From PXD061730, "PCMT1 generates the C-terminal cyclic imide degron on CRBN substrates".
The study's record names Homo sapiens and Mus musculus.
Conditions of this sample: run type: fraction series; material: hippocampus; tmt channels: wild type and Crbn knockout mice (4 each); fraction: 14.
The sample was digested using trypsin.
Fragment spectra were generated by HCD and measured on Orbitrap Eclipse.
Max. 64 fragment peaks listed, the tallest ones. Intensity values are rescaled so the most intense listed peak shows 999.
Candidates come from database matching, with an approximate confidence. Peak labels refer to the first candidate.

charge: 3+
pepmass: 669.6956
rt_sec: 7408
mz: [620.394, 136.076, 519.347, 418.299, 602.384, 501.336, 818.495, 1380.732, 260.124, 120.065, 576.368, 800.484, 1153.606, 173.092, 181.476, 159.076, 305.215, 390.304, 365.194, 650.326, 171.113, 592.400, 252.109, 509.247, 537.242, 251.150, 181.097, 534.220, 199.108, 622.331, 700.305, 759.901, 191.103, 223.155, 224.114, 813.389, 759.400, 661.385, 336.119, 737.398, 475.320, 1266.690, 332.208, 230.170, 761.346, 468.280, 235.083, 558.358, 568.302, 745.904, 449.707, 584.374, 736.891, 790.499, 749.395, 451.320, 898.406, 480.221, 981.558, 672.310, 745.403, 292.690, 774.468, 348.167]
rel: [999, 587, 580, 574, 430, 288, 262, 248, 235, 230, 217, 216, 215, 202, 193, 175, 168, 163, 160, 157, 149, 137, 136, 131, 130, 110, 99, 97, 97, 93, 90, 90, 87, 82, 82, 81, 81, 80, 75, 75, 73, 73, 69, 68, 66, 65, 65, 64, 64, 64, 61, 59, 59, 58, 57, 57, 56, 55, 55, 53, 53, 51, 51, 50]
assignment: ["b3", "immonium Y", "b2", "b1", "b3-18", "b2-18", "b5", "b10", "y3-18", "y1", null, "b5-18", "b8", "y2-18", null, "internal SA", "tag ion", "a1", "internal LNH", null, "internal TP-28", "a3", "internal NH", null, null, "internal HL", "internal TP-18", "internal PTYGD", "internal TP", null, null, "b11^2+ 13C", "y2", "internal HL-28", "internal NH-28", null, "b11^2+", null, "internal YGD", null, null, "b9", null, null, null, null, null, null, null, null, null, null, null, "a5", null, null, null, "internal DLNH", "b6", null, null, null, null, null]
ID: (+304.21)-LTTPTYGDLNHLVSAT, secure
Modified residues: a TMTpro tag on the N-terminus
Elemental formula: C83[13C]7H144N20[15N]2O29
Calculated monoisotopic mass: 2006.0645 Da
Matched intensity: 75%
Bond coverage: 11 of 15
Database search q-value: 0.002
Neutral mass: 2006.065 Da
Order taken from the database: P4-T5, G7-D8, L12-S14